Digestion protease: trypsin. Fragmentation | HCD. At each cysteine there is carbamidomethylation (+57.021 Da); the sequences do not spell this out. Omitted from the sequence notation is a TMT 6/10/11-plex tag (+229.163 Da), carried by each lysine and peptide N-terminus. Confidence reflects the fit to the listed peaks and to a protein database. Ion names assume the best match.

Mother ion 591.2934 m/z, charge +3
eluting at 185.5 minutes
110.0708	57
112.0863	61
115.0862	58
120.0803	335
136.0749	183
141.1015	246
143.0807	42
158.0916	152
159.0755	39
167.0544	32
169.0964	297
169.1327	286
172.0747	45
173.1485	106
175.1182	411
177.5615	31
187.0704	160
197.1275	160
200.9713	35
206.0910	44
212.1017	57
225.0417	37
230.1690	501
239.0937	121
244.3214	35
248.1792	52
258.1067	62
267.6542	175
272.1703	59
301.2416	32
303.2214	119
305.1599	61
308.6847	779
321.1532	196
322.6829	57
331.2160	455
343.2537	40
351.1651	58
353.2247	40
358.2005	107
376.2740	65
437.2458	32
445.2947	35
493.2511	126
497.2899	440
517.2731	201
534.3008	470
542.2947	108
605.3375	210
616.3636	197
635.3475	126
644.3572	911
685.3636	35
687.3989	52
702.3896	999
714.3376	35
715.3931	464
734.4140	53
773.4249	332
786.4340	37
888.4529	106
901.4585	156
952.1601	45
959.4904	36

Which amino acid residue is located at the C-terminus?
The residue is arginine (R).

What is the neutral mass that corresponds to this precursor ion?
Evaluating 3 × (m/z − 1.00728) gives 1770.858 Da.

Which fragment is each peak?
112.0863 R-NH3 immonium; 115.0862 internal AA-CO; 120.0803 F immonium; 136.0749 Y immonium; 141.1015 internal AP-CO; 143.0807 internal AA; 158.0916 y1-NH3; 159.0755 internal AD-CO; 169.0964 internal AP; 169.1327 internal PV-CO; 175.1182 y1; 187.0704 internal AD; 197.1275 internal PV; 230.1690 tag ion; 258.1067 internal AAD; 267.6542 y4 2+; 303.2214 a1; 321.1532 y2-NH3; 331.2160 b1; 437.2458 y3; 497.2899 b3-H3PO4; 517.2731 y4-NH3; 534.3008 y4; 605.3375 y5; 644.3572 b4-H3PO4; 685.3636 y6-NH3; 702.3896 y6; 715.3931 b5-H3PO4; 773.4249 y7; 786.4340 b6-H3PO4; 888.4529 y8; 901.4585 b7-H3PO4; 959.4904 y9

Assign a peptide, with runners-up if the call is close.
TPS[Phospho]FAADAPAPVYR - 98%

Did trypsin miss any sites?
No, none.